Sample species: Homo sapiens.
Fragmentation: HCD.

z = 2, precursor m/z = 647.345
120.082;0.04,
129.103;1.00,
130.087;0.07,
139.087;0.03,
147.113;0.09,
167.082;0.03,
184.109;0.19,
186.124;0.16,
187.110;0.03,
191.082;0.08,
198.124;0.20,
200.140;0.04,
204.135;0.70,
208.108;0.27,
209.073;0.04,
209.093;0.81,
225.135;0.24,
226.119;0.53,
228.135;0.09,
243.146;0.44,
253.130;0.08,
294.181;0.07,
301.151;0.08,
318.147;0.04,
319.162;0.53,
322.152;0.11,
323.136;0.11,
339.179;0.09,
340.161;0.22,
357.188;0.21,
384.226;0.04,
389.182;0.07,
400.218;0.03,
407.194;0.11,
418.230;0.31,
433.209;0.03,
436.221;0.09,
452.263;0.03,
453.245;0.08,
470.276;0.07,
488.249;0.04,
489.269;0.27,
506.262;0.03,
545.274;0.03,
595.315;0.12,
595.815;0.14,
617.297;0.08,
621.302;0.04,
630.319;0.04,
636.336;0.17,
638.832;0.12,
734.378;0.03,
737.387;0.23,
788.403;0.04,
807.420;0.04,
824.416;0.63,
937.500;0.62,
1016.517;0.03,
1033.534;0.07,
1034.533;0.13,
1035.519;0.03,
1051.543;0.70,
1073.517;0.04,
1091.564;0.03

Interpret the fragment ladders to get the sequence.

Precursor (2+) at m/z 647.345: neutral mass 1292.675 Da.

y series, C-terminal end first, starting from the mass of water plus a proton (19.018):
y1 147.113: +128.095 = K
y2 204.135: +57.022 = G
y3 319.162: +115.027 = D
y4 418.230: +99.068 = V
y5 489.269: +71.039 = A
y6 636.336: +147.067 = F
y7 737.387: +101.051 = T
y8 824.416: +87.029 = S
y9 937.500: +113.084 = L/I
y10 1051.543: +114.043 = N
Final y -> MH+: 242.14 = a mass that would fit E + L/I, or K + N

b series, reading in from the N-terminus, initial value a proton (1.007):
b2 243.146: +242.139 = a mass that would fit E + L/I, or K + N
b3 357.188: +114.042 = N
b4 470.276: +113.088 = L/I

These singly charged ions give only part of the sequence: <242.139>NLSTFAVDGK. Any L could be I.

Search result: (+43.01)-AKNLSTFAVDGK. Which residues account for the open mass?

(+43.01)-AK accounts for the 242.139 gap (calc. 242.138).
The peptide's calculated mass is 1292.672 Da.

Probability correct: 95%
Fragment annotation:
147.113: y1
204.135: y2
319.162: y3
418.230: y4
489.269: y5
636.336: y6
737.387: y7
824.416: y8
937.500: y9
1051.543: y10
243.146: b2
357.188: b3
470.276: b4
129.103: y1-H2O
130.087: y1-NH3
186.124: y2-H2O
187.110: y2-NH3
301.151: y3-H2O
400.218: y4-H2O
1033.534: y10-H2O
225.135: b2-H2O
226.119: b2-NH3
339.179: b3-H2O
340.161: b3-NH3
452.263: b4-H2O
453.245: b4-NH3
788.403: b7-NH3
638.832: p-NH3 2+
200.140: int(NL-CO)
228.135: int(NL)
407.194: int(STFA)
433.209: int(FAVD)
120.082: F immonium